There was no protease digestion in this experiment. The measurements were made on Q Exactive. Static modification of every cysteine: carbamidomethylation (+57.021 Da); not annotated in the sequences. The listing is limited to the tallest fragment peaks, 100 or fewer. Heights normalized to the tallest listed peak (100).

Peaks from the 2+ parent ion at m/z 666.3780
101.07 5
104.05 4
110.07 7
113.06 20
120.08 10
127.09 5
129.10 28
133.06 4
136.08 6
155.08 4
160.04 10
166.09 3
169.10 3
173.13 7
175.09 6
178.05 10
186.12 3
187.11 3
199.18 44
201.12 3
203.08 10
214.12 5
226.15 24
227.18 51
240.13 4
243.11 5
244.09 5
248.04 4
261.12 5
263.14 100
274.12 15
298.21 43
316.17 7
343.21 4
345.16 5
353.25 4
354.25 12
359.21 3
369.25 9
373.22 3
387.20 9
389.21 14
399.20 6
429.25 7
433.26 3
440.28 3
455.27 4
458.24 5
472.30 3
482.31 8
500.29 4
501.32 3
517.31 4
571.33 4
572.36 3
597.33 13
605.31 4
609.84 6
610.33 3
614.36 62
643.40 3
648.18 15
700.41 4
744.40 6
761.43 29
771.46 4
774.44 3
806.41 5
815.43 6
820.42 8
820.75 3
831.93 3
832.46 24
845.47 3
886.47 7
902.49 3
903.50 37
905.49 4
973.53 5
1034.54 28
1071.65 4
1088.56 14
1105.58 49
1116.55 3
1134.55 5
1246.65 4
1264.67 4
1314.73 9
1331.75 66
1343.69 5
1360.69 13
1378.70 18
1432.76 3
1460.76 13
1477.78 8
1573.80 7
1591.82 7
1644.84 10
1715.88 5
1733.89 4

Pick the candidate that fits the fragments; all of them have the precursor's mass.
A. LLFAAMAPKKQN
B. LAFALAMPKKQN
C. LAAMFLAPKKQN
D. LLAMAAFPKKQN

D
The matched b and y ions number 11 for A, 8 for B, 10 for C and 16 for D.

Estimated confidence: firm, 99%
Fragment annotation:
* 104.05 = imm. M
* 120.08 = imm. F
* 133.06 = y1
* 175.09 = int AM-CO
* 199.18 = a2
* 203.08 = int AM
* 226.15 = int PK
* 227.18 = b2
* 243.11 = y2-H2O
* 244.09 = y2-NH3
* 261.12 = y2
* 274.12 = int AMA
* 298.21 = b3
* 316.17 = int LAM
* 345.16 = int AMAA
* 354.25 = int PKK
* 373.22 = int FPK
* 387.20 = int LAMA
* 389.21 = y3
* 429.25 = b4
* 472.30 = a5
* 482.31 = int PKKQ
* 500.29 = b5
* 501.32 = int FPKK
* 517.31 = y4
* 571.33 = b6
* 597.33 = y5-NH3
* 609.84 = y11++
* 614.36 = y5
* 744.40 = y6-NH3
* 761.43 = y6
* 832.46 = y7
* 886.47 = y8-NH3
* 903.50 = y8
* 1034.54 = y9
* 1088.56 = y10-NH3
* 1105.58 = y10
* 1331.75 = precursor